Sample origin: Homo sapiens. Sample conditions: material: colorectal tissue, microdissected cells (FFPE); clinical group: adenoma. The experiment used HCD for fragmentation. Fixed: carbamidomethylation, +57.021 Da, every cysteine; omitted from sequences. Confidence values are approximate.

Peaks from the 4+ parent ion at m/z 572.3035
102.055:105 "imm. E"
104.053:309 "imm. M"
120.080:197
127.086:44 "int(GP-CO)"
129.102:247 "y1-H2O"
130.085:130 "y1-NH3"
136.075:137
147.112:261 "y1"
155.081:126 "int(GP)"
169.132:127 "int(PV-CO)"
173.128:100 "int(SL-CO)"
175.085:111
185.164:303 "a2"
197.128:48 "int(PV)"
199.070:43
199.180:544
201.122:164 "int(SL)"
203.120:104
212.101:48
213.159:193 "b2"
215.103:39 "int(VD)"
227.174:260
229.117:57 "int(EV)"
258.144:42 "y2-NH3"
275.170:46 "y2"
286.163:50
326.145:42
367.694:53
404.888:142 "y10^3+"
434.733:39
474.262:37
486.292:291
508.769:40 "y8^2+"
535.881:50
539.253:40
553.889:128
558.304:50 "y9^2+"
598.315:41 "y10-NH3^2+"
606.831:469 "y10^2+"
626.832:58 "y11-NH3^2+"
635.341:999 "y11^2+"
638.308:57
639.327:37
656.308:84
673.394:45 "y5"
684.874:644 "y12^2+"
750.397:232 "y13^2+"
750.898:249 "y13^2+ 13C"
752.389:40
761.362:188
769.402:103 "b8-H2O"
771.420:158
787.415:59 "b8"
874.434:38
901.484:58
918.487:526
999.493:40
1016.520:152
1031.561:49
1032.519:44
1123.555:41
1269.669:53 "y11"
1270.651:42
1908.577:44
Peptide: IVDTGTSLMVGPVDEVRELQK [secure]
Mods: none
Monoisotopic mass: 2285.1937 Da
Mass error: -3.8 ppm
Species: Homo sapiens
Residues whose order the peaks leave open: I1-V2, D3-L8, D14-V16, R17-L19